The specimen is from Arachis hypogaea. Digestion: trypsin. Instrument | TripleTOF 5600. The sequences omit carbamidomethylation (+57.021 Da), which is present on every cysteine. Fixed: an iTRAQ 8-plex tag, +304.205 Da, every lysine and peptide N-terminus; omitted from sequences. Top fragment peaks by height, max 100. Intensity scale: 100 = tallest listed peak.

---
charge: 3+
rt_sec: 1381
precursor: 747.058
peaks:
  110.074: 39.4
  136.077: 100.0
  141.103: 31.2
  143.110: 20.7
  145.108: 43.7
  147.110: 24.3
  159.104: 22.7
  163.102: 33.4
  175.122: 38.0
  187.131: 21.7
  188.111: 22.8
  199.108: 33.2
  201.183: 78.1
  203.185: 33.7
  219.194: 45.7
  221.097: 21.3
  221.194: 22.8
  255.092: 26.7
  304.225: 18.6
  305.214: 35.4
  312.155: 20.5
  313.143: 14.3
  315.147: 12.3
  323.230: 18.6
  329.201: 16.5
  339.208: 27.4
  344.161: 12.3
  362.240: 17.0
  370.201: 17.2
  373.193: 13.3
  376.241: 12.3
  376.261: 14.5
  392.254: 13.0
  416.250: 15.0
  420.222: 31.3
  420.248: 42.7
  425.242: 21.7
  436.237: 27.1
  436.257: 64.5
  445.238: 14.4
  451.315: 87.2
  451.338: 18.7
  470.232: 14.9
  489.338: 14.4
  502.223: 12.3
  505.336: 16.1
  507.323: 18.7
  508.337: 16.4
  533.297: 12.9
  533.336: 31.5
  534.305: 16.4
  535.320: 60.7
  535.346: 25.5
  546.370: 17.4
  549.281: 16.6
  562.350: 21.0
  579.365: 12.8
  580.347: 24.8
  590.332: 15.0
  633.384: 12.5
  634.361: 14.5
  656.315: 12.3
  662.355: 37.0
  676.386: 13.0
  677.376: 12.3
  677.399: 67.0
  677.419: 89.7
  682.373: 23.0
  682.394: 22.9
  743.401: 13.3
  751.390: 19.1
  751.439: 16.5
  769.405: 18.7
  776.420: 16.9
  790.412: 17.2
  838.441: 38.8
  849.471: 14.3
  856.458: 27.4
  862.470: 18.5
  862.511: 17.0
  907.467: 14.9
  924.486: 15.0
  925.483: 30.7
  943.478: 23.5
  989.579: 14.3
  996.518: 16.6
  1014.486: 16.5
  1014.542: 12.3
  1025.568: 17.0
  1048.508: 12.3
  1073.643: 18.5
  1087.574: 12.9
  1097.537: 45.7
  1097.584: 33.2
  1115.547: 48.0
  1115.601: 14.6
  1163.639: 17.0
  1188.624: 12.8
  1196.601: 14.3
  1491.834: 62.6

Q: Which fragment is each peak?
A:
136.077	Imm-Y
305.214	cleaved tag
339.208	y3^2
436.257	b1
451.315	y1
507.323	a2
535.320	b2
562.350	y2-H2O
677.419	y3
682.394	b3
838.441	b5-H2O
856.458	b5
862.511	y5
925.483	b6-H2O
943.478	b6
996.518	b7-H2O
1014.542	b7
1025.568	y6
1097.584	b8-H2O

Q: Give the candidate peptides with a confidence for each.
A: MVFSSSATVYGQPEK - confident

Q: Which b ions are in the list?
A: b1, b2, b3, b5, b6 and b7.

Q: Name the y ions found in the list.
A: y1, y3, y5 and y6.

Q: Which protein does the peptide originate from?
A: UDP-glucose 4-epimerase (Ahy_A03g012521, A0A445DTQ4), residues 128 to 142; the same sequence is also encoded elsewhere (other genes: 1).